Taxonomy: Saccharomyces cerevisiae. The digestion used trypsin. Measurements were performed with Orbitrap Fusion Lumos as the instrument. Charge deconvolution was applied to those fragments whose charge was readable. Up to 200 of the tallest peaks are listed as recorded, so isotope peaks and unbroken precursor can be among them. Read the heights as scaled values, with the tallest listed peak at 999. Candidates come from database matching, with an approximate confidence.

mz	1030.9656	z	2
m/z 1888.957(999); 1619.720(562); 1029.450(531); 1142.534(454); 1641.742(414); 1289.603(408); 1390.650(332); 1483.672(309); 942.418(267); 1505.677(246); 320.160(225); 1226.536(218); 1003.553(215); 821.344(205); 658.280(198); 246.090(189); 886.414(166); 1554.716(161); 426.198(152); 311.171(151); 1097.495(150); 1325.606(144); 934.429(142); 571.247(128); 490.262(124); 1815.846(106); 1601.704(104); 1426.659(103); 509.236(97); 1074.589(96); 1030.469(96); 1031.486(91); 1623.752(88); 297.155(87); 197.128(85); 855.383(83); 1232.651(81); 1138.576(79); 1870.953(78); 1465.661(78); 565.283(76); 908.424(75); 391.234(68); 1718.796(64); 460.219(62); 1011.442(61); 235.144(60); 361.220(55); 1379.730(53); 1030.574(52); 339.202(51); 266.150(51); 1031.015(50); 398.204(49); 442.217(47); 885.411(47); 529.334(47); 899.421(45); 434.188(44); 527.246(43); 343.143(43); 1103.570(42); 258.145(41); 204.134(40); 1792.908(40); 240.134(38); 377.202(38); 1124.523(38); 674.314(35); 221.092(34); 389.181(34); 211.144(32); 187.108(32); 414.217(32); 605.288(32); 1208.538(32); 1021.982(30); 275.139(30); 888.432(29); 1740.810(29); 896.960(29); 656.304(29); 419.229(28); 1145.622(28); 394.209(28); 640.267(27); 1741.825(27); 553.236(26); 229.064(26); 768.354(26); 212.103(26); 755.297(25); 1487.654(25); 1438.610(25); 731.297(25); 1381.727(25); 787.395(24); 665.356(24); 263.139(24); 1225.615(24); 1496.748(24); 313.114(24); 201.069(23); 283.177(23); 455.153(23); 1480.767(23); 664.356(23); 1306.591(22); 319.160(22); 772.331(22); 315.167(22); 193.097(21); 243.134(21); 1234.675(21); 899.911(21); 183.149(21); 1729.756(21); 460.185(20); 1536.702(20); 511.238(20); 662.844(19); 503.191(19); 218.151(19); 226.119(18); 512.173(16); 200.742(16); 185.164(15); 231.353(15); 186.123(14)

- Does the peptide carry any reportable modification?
  Modifications to report: none.

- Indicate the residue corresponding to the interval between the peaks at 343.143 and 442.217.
  The match is valine (V): gap 99.074, residue mass 99.068.

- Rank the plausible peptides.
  {"MNPVNDTFLSSSYDESVR": "99%"}

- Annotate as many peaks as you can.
  229.06 b2-NH3, 246.09 b2, 311.17 internal NPV, 343.14 b3, 361.22 y3, 414.22 a4, 426.20 internal PVND, 442.22 b4, 490.26 y4, 527.25 internal PVNDT, 605.29 y5, 674.31 internal PVNDTF, 755.30 b7-NH3, 768.35 y6, 772.33 b7, 855.38 y7, 899.42 y16-H2O^2, 899.91 y16-NH3^2, 908.42 y16^2, 942.42 y8, 1011.44 y9-H2O, 1124.52 y10-H2O, 1142.53 y10, 1289.60 y11, 1390.65 y12, 1487.65 y13-H2O, 1505.68 y13, 1601.70 y14-H2O, 1619.72 y14, 1718.80 y15, 1815.85 y16